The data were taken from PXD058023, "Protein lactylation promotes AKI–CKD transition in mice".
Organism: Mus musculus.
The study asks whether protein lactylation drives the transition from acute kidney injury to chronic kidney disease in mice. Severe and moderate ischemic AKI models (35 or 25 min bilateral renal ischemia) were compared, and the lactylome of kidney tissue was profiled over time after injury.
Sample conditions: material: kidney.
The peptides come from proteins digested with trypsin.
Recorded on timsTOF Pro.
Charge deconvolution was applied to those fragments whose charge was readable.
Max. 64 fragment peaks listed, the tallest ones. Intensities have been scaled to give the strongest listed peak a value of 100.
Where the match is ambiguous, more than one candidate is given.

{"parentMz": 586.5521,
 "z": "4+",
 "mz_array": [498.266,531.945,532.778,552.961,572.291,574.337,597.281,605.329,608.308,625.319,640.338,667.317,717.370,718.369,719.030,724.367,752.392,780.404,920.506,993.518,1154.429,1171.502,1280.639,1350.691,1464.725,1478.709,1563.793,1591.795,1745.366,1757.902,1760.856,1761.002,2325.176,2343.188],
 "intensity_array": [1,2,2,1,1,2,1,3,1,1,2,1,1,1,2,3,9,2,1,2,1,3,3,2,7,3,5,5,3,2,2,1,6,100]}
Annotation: 532.778 b10^2, 605.329 y4, 640.338 y9^2, 667.317 b6, 724.367 y17^3, 752.392 y5, 780.404 b7, 993.518 b9, 1350.691 y10, 1464.725 y11, 1478.709 b13, 1563.793 y12, 1591.795 b14, 2343.188 p
Rank 1: TANKDHLVNAYNHLFESK(+86.04)R
Probability: 0.85
Elemental formula: C103H159N31O32
Precursor mass error: +1.1 ppm
Intensity explained: 80%
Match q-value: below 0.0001
From protein: Peptidyl-prolyl cis-trans isomerase FKBP3 (Fkbp3, Q62446)
Protein positions: 53-71
Species: Mus musculus
Measured neutral mass: 2342.179 Da
Stretches of unproven order: T1-A2, N3-H6, Y11-H13, E16-R19